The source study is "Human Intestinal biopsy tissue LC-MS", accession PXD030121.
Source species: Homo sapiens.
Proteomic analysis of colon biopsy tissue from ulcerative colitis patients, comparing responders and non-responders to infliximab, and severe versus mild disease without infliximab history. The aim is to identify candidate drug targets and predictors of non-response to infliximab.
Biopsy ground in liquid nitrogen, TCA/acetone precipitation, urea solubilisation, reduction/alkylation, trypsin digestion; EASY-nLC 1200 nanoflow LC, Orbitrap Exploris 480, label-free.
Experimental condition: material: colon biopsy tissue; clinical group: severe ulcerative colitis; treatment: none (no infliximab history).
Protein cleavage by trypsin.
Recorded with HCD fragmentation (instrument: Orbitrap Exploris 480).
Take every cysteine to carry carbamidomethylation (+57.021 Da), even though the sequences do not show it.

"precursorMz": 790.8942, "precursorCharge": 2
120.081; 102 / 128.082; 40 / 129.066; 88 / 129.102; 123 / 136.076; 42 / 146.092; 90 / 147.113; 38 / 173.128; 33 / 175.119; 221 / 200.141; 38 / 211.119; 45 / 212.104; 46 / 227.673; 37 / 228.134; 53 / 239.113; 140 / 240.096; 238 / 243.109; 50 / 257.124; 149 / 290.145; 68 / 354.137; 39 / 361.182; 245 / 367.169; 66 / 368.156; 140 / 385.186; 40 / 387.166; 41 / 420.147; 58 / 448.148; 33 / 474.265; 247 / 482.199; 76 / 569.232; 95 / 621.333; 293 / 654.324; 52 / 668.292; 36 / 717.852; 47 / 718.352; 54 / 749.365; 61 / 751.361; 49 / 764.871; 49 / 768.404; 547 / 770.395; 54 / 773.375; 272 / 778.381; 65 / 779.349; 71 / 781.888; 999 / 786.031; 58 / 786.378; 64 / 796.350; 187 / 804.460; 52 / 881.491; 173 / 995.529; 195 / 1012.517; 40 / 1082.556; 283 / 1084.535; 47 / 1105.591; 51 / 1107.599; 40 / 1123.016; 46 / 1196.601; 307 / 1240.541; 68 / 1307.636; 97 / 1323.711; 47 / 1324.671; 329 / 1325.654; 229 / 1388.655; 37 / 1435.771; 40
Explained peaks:
ion	m/z
immonium F	120.081
y(1)	175.119
int. NI-CO	200.141
int. NI	228.134
b(2)-H2O	239.113
b(2)-NH3	240.096
int. QN	243.109
b(2)	257.124
y(2)	290.145
y(3)	361.182
b(3)-H2O	367.169
b(3)-NH3	368.156
b(3)	385.186
y(4)	474.265
b(4)-NH3	482.199
b(5)-NH3	569.232
y(5)	621.333
y(11)-NH3²⁺	654.324
y(12)-H2O²⁺	717.852
y(12)-NH3²⁺	718.352
y(6)	768.404
prec-H2O²⁺	781.888
b(7)-NH3	796.350
y(7)	881.491
y(8)	995.529
y(9)	1082.556
y(10)	1196.601
y(11)-NH3	1307.636
y(11)	1324.671
b(12)-H2O	1388.655
Interpretation: QQQNSNIFFLADR, probability 99%
Formula: C69H105N21O22
Theoretical neutral mass: 1579.7743 Da
Precursor error: -0.3 ppm
Share of listed intensity explained: 72%
Bonds covered: 11 of 12
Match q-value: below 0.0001
Protein: ASNSD1 upstream open reading frame protein (ASDURF, L0R819)
Location: 53-65
Precursor neutral mass: 1579.774 Da